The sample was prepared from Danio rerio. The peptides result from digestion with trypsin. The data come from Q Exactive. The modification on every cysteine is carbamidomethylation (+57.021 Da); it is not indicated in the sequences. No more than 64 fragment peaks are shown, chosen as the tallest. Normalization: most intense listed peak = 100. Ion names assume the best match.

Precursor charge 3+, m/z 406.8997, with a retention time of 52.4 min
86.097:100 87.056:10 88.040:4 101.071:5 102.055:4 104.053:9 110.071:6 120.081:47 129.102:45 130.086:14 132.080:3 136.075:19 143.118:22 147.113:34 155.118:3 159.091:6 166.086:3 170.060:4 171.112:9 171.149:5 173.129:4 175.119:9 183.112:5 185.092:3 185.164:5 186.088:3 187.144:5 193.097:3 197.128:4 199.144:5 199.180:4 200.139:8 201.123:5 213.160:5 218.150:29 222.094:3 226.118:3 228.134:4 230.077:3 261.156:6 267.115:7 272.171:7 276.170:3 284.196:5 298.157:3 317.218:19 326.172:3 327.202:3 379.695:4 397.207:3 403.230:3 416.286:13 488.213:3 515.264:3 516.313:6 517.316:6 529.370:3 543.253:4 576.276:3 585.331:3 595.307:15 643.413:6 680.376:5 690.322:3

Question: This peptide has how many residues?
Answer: Peptide length = 11 residues.

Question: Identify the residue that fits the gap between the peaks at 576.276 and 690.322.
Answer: The distance between the peaks is 114.046, which fits the residue mass of asparagine (N), 114.043.

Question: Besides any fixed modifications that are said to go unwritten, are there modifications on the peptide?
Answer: No, none.

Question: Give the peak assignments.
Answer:
| m/z | ion |
|---|---|
| 147.113 | y1 |
| 218.150 | y2 |
| 317.218 | y3 |
| 416.286 | y4 |
| 529.370 | y5 |
| 643.413 | y6 |
| 276.170 | b2 |
| 576.276 | b5 |
| 690.322 | b6 |
| 129.102 | y1-H2O |
| 130.086 | y1-NH3 |
| 200.139 | y2-H2O |
| 201.123 | y2-NH3 |
| 488.213 | b4-NH3 |
| 143.118 | int VA-CO |
| 171.112 | int VA |
| 171.149 | int VV-CO |
| 185.164 | int IV-CO |
| 186.088 | int NA |
| 199.144 | int VV |
| 213.160 | int IV |
| 228.134 | int NI |
| 230.077 | int DN |
| 327.202 | int NIV |
| 86.097 | immonium L/I |
| 87.056 | immonium N |
| 88.040 | immonium D |
| 120.081 | immonium F |

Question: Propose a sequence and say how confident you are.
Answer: FKDNANIVVAK
Confidence: 0.99
Alternative assignments: none in contention

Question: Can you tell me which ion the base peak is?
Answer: The identity of the m/z 86.097 peak is immonium L/I: the immonium ion of leucine or isoleucine.

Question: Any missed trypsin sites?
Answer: Yes: after K2 (1 in all).